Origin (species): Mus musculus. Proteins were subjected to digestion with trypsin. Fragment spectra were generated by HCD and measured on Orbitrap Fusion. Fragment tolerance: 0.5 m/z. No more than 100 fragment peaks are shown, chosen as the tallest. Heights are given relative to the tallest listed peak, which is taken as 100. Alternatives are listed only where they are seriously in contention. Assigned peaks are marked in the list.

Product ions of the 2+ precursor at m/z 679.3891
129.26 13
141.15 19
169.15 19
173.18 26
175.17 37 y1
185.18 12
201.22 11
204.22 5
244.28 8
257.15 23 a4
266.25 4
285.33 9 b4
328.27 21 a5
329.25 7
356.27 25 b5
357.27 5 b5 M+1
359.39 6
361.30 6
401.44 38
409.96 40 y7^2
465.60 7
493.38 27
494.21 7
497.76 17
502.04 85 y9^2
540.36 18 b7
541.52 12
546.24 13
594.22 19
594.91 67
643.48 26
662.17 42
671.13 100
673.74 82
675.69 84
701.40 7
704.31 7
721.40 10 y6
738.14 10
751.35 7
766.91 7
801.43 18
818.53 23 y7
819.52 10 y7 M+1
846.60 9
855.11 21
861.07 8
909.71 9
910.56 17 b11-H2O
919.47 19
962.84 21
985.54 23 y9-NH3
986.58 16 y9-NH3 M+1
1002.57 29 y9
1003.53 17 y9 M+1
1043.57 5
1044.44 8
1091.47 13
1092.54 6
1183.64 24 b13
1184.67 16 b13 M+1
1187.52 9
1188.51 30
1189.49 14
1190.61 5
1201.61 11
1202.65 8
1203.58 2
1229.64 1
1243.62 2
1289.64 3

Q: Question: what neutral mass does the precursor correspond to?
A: The m/z less the proton mass (1.00728), all multiplied by 2, is 1356.764 Da.

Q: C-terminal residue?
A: The residue is arginine (R).

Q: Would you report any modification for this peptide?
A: No, none.

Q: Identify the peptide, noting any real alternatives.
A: AVGGAPSPPPPVRR (99%)

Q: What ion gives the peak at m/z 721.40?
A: The ion observed at m/z 721.40 is y6. It represents the last 6 residues (PPPVRR), charge 1+.